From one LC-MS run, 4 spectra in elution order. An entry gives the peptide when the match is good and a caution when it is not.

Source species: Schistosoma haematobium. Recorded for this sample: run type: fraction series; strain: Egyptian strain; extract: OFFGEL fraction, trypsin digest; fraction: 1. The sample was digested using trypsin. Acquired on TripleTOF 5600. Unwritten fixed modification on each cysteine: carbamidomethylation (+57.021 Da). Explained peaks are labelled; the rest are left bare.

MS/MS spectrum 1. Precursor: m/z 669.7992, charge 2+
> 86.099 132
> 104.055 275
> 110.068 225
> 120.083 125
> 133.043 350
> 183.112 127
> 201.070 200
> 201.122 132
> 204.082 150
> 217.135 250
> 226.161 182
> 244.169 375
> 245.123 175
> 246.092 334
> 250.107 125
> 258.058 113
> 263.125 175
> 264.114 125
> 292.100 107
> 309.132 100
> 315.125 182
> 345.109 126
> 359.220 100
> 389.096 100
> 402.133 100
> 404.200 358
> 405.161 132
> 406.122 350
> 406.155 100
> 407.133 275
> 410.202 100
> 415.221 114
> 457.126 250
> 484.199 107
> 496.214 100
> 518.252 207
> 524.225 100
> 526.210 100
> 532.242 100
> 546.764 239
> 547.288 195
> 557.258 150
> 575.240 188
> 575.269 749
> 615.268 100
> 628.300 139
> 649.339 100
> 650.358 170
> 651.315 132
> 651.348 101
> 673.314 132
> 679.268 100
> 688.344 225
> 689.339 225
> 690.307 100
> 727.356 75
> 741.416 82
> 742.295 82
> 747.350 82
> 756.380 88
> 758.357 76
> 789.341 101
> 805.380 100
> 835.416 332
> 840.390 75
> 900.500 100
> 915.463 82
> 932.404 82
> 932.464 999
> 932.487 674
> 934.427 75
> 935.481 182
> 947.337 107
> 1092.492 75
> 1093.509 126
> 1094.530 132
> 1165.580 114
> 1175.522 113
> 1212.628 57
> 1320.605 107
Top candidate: no peptide assigned

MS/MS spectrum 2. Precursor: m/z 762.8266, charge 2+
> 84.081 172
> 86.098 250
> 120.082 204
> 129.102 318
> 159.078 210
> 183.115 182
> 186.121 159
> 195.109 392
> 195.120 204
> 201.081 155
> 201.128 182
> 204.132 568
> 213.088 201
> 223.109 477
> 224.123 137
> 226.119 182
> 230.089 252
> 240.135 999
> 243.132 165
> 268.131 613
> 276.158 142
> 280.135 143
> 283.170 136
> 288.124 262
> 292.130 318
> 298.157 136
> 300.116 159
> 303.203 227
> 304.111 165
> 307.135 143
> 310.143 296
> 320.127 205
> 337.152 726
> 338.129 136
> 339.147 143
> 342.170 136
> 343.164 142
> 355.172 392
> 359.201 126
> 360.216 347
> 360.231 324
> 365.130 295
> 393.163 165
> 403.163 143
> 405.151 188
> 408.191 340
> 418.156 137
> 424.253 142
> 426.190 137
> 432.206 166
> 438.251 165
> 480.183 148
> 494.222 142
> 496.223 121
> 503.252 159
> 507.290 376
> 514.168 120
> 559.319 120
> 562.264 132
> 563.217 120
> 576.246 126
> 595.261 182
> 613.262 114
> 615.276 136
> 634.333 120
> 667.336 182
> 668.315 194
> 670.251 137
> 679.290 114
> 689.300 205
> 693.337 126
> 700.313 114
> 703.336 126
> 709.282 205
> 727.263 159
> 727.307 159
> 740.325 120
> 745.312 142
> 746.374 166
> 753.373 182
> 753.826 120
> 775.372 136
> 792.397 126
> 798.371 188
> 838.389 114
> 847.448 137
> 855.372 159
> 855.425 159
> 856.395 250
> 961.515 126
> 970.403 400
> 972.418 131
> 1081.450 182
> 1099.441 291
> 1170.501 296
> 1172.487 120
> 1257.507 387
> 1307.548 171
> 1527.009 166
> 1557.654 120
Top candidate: no reliable match

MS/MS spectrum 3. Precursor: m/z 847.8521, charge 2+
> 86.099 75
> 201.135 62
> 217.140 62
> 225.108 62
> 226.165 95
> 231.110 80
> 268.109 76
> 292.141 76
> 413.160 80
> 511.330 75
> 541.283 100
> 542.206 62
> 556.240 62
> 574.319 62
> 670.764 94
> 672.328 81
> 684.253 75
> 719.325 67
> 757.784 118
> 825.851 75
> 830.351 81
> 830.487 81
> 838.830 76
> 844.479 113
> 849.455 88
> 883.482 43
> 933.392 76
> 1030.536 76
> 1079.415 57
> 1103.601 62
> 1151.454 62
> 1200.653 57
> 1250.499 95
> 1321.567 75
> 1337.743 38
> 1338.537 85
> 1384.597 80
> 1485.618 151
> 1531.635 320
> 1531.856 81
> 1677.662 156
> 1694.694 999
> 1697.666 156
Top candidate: none found

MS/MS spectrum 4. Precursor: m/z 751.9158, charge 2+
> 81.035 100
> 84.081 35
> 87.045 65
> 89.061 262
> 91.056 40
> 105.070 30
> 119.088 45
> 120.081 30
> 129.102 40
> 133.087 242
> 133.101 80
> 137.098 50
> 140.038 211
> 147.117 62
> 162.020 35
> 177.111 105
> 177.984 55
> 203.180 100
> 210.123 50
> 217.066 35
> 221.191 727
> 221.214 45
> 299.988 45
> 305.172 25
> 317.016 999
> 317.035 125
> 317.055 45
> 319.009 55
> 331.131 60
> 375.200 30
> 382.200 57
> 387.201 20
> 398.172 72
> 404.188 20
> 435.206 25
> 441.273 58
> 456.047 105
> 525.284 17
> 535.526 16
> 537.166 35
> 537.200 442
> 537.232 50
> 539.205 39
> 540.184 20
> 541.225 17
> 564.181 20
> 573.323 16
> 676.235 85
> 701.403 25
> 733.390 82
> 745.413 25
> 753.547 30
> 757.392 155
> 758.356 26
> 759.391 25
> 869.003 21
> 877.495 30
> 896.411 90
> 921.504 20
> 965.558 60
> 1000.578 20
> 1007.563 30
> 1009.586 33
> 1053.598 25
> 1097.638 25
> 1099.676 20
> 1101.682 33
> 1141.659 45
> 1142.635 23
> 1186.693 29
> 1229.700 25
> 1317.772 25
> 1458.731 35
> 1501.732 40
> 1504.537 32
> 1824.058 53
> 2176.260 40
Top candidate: unidentified